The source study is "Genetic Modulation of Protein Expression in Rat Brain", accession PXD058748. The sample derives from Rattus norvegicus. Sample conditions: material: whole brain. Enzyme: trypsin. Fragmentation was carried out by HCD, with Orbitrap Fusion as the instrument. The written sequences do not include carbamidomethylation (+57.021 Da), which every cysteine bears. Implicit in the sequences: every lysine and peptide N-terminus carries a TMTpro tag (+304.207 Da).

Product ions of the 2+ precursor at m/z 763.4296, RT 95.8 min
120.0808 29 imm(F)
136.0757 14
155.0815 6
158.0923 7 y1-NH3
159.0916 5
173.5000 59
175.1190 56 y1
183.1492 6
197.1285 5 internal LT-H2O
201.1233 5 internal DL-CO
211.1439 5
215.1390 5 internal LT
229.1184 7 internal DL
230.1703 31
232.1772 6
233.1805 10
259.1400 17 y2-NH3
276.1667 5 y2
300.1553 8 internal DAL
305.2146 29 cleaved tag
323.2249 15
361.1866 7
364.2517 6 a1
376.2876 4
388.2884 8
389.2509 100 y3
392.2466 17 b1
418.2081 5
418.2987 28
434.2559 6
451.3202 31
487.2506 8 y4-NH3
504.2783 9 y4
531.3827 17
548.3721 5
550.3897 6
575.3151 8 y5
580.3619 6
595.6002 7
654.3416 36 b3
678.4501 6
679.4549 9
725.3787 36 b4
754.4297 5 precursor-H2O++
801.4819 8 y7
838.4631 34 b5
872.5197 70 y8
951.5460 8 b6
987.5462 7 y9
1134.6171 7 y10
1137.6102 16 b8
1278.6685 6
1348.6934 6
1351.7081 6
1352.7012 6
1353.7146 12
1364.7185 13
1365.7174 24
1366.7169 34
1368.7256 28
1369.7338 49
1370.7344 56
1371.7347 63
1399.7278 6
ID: SFDALLADLTR
Match probability: 99%
Mods: only the fixed ones
Elemental formula: C62[13C]7H113N15[15N]2O21
Theoretical neutral mass: 1524.8472 Da
Error: -1.7 ppm
Matched intensity: 47%
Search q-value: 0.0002
Protein: Neuronal migration protein doublecortin (Dcx, Q9ESI7)
Protein positions: 79-89
Species: Rattus norvegicus
Stretches of unproven order: none